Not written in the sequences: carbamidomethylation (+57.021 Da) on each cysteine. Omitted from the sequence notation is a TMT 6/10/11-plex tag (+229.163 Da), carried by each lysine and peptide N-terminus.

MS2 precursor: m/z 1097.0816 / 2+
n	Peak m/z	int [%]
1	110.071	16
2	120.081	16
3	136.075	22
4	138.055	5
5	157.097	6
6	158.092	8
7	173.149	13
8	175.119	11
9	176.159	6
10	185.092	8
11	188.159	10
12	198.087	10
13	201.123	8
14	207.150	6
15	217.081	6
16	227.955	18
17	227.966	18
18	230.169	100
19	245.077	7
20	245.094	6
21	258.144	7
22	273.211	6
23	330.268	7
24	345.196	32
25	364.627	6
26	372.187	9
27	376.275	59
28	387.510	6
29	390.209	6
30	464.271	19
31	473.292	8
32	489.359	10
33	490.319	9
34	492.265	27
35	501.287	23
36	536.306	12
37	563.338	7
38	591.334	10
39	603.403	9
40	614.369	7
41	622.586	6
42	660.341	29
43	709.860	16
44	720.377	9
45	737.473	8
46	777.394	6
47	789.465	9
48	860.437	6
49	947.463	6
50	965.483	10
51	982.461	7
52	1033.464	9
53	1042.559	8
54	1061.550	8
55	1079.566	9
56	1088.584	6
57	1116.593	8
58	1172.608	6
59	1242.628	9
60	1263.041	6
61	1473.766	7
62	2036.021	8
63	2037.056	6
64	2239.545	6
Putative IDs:
#1 DFVEGTSLYYGELNK (firm)
PTMs: only the fixed ones; Share of listed intensity explained: 47%; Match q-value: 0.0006; Protein: RE47447p (BcDNA:RE47447, Q9VAK3); Position in protein: 177-191; Measured neutral mass: 2192.149 Da
Labelled peaks: {"imm F": 120.081, "imm Y": 136.075, "whole tag": 230.169, "b1": 345.196, "y1": 376.275, "a2": 464.271, "y2-NH3": 473.292, "y2": 490.319, "b2": 492.265, "a3": 563.338, "b3": 591.334, "y3": 603.403, "b4": 720.377, "b5": 777.394, "y5": 789.465, "b6-H2O": 860.437, "b7-H2O": 947.463, "b7": 965.483, "y11": 1473.766}

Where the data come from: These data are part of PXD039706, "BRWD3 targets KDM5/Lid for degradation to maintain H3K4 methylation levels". The origin of the sample is Drosophila melanogaster. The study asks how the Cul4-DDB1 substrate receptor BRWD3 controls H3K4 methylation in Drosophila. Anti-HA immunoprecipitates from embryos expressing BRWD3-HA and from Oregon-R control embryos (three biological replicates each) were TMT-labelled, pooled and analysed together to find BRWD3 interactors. Recorded for this sample: material: embryos; time: 18-24 h after egg laying; extract: anti-HA immunoprecipitation; mixed conditions: BRWD3-HA IP and Oregon-R control IP, 3 replicates each. Enzymatic digestion was performed using trypsin. Acquisition details: instrument Orbitrap Fusion, fragmentation HCD.